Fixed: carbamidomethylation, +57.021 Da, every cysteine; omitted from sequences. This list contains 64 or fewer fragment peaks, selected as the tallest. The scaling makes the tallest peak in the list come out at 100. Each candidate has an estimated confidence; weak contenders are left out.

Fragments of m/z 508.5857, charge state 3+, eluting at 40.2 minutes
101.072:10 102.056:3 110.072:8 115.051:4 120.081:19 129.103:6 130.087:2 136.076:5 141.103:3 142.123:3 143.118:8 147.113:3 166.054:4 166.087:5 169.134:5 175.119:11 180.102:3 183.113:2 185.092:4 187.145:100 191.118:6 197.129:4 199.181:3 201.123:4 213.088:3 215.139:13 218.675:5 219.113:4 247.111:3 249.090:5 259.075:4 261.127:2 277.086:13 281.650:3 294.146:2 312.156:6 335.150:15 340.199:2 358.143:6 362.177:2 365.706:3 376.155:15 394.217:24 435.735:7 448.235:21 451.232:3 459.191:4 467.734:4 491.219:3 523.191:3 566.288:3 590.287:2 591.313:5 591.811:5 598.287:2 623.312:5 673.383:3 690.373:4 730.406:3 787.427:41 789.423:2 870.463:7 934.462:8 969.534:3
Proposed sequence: TLM(ox)EVM(ox)PK(gg)ICR, probability 99%
Elemental formula: C62H110N18O20S3
Calculated monoisotopic mass: 1522.7306 Da
Mass error: +3.1 ppm
Explained intensity: 66%
Cleavages seen: 9 of 10
From protein: Cytoplasmic FMR1-interacting protein 1 (CYFIP1, Q7L576)
Neutral mass: 1522.735 Da
Residues whose order the peaks leave open: T1-L2
Fragment annotation: 102.056 immonium E | 175.119 y1 | 187.145 a2 | 197.129 b2-18 | 215.139 b2 | 247.111 internal-VM(ox) | 249.090 internal-M(ox)E-28 | 259.075 internal-M(ox)E-18 | 261.127 internal-LM(ox) | 277.086 internal-M(ox)E | 335.150 y2 | 340.199 internal-PK(gg) | 358.143 internal-M(ox)EV-18 | 362.177 b3 | 376.155 internal-M(ox)EV | 394.217 y5^2 | 435.735 y6-64^2 | 448.235 y3 | 467.734 y6^2 | 491.219 b4 | 523.191 internal-M(ox)EVM(ox) | 590.287 b5 | 690.373 y4 | 787.427 y5 | 870.463 y6-64 | 934.462 y6 | 969.534 y7-64

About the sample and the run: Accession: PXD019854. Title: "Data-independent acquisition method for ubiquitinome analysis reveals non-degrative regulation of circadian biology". Taxon: Homo sapiens. Experimental condition: strain: U2OS; material: cells; treatment: MG132 (proteasome inhibitor); dose: 10 µM; time: 4 h; medium: DMEM with 10% fetal bovine serum; extract: diGly (K-ε-GG) antibody enrichment; fraction: pool P2. Proteolysis: trypsin. Precursors were fragmented using HCD; instrument: Q Exactive.